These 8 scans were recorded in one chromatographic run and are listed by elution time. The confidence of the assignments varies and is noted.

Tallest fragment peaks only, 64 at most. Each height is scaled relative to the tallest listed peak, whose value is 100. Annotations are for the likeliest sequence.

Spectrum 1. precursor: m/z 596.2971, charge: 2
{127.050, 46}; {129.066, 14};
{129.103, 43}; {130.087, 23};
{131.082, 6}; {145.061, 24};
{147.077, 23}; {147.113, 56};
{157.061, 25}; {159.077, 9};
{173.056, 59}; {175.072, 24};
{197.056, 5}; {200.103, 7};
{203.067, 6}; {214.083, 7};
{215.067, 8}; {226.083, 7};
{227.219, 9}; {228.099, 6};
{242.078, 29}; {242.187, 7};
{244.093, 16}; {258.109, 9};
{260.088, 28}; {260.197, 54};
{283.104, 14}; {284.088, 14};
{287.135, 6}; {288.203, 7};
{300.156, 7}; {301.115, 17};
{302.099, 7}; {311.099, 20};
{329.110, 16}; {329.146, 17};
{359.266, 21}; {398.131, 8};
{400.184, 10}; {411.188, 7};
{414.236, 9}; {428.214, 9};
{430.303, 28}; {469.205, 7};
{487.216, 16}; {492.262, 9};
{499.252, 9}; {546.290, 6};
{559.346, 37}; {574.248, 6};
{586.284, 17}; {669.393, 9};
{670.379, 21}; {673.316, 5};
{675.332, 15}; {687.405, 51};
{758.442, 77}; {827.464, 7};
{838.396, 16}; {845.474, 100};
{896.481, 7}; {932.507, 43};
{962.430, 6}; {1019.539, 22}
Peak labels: none
Putative IDs: no confident match

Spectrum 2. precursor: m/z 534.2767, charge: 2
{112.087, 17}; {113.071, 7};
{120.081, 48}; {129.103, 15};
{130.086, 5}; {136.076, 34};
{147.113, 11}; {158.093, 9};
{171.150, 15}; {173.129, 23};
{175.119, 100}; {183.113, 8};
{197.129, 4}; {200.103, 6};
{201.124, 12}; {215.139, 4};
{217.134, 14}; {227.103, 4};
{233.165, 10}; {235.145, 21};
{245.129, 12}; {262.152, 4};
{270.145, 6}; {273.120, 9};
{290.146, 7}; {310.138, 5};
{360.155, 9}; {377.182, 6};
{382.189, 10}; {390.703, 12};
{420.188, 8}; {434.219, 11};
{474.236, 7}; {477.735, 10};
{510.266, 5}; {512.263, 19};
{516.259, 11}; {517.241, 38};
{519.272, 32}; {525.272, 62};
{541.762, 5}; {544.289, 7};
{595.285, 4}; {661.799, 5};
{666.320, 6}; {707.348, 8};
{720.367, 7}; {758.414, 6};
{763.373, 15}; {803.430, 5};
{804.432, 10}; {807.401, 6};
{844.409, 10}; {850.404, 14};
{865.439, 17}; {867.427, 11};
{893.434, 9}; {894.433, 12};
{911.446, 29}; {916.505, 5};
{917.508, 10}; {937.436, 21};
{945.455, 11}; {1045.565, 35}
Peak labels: none
Putative IDs: none found

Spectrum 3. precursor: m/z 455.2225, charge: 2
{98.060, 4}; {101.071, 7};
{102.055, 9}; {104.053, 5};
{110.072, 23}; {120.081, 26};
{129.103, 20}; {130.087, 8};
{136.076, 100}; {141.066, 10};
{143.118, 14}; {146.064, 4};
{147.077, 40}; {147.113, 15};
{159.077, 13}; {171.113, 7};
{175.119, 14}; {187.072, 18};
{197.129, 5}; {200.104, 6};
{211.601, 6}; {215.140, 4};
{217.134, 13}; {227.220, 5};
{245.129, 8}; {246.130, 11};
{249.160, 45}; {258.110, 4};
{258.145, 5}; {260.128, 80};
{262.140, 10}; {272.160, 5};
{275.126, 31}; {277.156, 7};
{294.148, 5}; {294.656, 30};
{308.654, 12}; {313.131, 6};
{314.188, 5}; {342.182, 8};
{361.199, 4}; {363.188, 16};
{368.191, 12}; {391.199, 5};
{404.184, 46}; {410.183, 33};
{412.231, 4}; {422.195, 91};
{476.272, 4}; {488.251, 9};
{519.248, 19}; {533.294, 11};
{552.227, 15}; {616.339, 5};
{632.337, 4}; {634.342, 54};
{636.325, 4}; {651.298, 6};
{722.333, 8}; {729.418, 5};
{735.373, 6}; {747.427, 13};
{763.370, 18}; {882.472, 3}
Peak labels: none
Putative IDs: unidentified

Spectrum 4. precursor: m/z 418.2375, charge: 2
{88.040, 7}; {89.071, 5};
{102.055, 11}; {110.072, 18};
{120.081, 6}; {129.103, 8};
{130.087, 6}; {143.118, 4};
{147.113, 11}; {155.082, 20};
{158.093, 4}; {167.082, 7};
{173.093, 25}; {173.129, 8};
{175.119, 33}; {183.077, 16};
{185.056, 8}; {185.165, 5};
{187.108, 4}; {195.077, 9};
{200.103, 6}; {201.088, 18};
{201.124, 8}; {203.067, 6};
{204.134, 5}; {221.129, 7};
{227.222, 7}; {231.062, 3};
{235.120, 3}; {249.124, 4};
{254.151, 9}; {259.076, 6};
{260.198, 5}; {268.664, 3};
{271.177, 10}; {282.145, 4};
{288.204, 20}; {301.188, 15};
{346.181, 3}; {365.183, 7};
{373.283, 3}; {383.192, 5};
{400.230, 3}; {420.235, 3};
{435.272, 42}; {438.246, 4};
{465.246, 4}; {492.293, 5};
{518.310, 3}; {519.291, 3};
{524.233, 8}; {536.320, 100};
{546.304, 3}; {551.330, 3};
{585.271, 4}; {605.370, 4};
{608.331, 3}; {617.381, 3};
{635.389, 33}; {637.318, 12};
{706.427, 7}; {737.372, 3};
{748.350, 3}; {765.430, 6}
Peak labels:
y1	175.119
y2	288.204
y3	435.272
y4	536.320
y4(2+)	268.664
y5	635.389
y6	706.427
b2	201.088
y1-17	158.093
y2-17	271.177
y4-18	518.310
y4-17	519.291
y5-18	617.381
b2-18	183.077
b3-18	282.145
b4-18	383.192
a1	102.055
a2	173.093
internal-VT-28	173.129
internal-VT	201.124
internal-TF-28	221.129
internal-TF	249.124
Imm-F	120.081
Putative IDs: {"EAVTFLR": "98%"}

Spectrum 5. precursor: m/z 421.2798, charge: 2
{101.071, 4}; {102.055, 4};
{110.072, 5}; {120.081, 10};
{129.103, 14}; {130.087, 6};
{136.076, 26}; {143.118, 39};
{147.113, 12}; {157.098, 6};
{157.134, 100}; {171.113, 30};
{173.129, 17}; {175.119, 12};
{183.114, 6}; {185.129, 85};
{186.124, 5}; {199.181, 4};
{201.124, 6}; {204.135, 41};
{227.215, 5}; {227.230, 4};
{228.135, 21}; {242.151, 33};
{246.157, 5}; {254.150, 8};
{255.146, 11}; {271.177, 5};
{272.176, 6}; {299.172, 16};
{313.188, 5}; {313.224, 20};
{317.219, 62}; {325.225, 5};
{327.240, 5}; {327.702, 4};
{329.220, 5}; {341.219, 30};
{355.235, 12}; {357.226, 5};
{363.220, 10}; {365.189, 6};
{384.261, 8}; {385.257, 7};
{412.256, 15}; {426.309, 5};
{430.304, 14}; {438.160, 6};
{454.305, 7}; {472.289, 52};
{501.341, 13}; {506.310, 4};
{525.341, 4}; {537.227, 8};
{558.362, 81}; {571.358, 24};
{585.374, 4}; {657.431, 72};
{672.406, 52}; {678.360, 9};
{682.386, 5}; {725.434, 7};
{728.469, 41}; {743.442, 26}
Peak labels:
y1	147.113
y3	317.219
y4	430.304
y5	501.341
b2	228.135
b3	341.219
b4	412.256
b5	525.341
y1-18	129.103
y1-17	130.087
a3	313.224
a4	384.261
Putative IDs: {"NLLALAVK": "60%"}

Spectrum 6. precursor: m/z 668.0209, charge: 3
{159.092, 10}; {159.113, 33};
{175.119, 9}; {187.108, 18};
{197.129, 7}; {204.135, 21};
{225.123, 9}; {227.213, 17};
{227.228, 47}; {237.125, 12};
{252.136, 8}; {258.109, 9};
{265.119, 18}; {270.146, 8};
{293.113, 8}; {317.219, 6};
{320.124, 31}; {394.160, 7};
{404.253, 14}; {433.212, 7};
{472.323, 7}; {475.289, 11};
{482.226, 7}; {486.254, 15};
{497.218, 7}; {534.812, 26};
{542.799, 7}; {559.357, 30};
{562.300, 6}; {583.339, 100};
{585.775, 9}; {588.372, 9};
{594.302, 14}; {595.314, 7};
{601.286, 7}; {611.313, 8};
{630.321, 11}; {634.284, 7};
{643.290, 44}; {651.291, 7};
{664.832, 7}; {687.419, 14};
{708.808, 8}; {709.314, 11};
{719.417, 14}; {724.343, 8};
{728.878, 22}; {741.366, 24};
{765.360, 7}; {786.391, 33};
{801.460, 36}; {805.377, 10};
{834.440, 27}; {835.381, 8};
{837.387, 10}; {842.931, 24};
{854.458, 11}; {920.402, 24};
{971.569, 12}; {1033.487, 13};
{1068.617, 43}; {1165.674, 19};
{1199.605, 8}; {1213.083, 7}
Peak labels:
y1	175.119
y4	472.323
y5	559.357
y6	687.419
y7	801.460
y9	971.569
y10	1068.617
y10(2+)	534.812
y11	1165.674
y11(2+)	583.339
b2	187.108
b7	837.387
b3-18	270.146
b4-18	433.212
a2	159.113
internal-PPG	252.136
internal-TYE	394.160
Imm-W	159.092
Putative IDs: {"SVTYEWAPPGINQSLALR": "99%"}

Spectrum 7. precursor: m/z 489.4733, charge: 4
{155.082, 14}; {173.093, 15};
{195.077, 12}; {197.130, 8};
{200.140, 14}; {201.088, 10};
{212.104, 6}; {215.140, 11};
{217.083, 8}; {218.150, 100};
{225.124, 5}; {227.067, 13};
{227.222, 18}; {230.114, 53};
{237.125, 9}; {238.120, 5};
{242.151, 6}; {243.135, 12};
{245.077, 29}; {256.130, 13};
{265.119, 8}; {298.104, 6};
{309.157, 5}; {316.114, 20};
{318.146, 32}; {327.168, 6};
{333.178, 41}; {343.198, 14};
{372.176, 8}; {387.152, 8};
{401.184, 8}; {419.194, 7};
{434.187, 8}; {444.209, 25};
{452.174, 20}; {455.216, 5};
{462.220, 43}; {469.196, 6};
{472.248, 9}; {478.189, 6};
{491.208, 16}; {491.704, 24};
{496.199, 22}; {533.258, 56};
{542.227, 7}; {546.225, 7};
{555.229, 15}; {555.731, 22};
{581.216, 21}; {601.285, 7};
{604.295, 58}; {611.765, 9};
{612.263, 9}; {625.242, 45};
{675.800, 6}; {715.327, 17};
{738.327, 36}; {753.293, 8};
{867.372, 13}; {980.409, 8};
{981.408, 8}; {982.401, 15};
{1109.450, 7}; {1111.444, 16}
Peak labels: none
Putative IDs: no peptide assigned

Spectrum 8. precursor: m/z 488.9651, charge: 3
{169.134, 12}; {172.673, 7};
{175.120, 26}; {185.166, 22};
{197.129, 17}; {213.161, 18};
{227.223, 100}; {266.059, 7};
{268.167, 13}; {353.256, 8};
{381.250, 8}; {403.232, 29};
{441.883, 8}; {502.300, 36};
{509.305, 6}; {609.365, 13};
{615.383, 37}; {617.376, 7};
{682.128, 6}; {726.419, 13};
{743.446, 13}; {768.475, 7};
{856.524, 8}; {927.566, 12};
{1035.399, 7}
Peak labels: none
Putative IDs: unidentified

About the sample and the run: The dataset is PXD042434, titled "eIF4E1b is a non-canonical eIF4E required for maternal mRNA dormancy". organism=Danio rerio. Anti-GFP agarose immunoprecipitation from oocyte or embryo lysates, on-bead tryptic digestion; nanoLC (PepMap C18, 120 min gradient) on Orbitrap Exploris 480 or Orbitrap Eclipse with FAIMS, data-dependent acquisition. The protease used was trypsin. The experiment used HCD for fragmentation.